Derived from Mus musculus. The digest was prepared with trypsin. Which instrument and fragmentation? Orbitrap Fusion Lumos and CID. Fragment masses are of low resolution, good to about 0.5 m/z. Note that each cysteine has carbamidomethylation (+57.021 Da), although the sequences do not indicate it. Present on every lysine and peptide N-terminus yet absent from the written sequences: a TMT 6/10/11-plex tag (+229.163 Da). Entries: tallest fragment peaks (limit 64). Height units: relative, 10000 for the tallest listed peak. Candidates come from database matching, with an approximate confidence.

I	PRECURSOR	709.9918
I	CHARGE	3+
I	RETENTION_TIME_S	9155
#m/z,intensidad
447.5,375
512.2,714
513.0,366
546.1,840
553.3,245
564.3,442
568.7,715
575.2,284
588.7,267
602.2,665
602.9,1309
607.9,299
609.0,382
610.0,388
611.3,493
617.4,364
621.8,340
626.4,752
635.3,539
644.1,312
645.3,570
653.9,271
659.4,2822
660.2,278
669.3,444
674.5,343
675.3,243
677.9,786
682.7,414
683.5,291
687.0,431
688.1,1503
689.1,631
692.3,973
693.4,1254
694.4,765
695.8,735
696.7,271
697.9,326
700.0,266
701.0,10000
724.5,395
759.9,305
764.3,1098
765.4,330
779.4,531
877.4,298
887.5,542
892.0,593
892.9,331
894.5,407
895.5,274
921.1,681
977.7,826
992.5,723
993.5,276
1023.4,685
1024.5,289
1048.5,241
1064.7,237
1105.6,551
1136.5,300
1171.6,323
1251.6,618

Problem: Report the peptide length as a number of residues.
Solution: Peptide length = 16 residues.

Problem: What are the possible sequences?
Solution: DTEGM(ox)DEIDLAEM(ox)ELR
How sure: 99%

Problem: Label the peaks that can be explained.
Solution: 553.3 = y9++, 564.3 = y4+, 575.2 = b3+, 693.4 = y5+, 764.3 = y6+, 765.4 = y6+ isotope, 779.4 = b5+, 877.4 = y7+, 894.5 = b6+, 895.5 = b6+ isotope, 977.7 = b15++, 992.5 = y8+, 993.5 = y8+ isotope, 1023.4 = b7+, 1024.5 = b7+ isotope, 1105.6 = y9+, 1136.5 = b8+, 1251.6 = b9+

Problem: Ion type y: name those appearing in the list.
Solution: y4, y5, y6, y7, y8 and y9.

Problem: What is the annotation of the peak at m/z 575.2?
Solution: Ion b3+ is the peak at m/z 575.2: the first 3 residues (DTE), charge 1+.

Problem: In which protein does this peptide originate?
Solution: Plasma membrane calcium-transporting ATPase 4 (Atp2b4, Q6Q477), residues 1073 to 1088.

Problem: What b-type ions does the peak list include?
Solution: b3, b5, b6, b7, b8, b9 and b15.